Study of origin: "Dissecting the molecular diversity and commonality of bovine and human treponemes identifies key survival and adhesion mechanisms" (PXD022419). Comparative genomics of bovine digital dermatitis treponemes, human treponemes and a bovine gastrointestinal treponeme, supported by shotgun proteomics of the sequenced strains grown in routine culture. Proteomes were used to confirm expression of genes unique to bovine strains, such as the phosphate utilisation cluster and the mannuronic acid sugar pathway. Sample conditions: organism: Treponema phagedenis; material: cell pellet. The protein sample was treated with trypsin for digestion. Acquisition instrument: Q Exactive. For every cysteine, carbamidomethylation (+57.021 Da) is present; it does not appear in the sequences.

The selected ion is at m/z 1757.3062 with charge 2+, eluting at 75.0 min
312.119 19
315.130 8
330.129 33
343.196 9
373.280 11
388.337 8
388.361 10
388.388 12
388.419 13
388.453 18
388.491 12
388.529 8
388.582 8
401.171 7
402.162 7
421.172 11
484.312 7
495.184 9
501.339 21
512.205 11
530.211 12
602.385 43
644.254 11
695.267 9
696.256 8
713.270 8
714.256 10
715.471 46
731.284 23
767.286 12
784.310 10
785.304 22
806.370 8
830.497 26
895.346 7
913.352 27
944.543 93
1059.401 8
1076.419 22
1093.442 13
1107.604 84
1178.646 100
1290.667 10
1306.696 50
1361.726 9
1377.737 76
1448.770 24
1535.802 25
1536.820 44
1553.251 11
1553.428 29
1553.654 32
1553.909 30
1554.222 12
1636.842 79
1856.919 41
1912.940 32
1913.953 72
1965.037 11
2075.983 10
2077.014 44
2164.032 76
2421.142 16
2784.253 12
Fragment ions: 373.28 y3 +IIK | 501.34 y4 +Q | 602.39 y5 +T | 715.47 y6 +L | 830.50 y7 +D | 944.54 y8 +N | 1107.60 y9 +Y | 1178.65 y10 +A | 1306.70 y11 +Q | 1377.74 y12 +A | 1448.77 y13 +A | 1535.80 y14 +S | 1636.84 y15 +T | 1856.92 y17 +GY | 1913.95 y18 +G | 2077.01 y19 +Y | 2164.03 y20 +S | 2421.14 y22 +EQ | 330.13 b3 +AEE | 401.17 b4 +A | 530.21 b5 +E | 644.25 b6 +N | 731.28 b7 +S | 1093.44 b10 +AQY | 484.31 y4-17 | 312.12 b3-18 | 512.21 b5-18 | 713.27 b7-18 | 714.26 b7-17 | 784.31 b8-18 | 785.30 b8-17 | 913.35 b9-17 | 1076.42 b10-17 | 315.13 internal-AEN | 343.20 internal-LTQ | 402.16 internal-AENS | 421.17 internal-QYE
Candidate peptides:
* AEEAENSAQYEQSYGGYTSAAQAYNDLTQIIK - 99%
Modifications: none; Monoisotopic mass: 3512.5856 Da; Mass error: +3.5 ppm; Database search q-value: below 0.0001; Observed mass: 3512.598 Da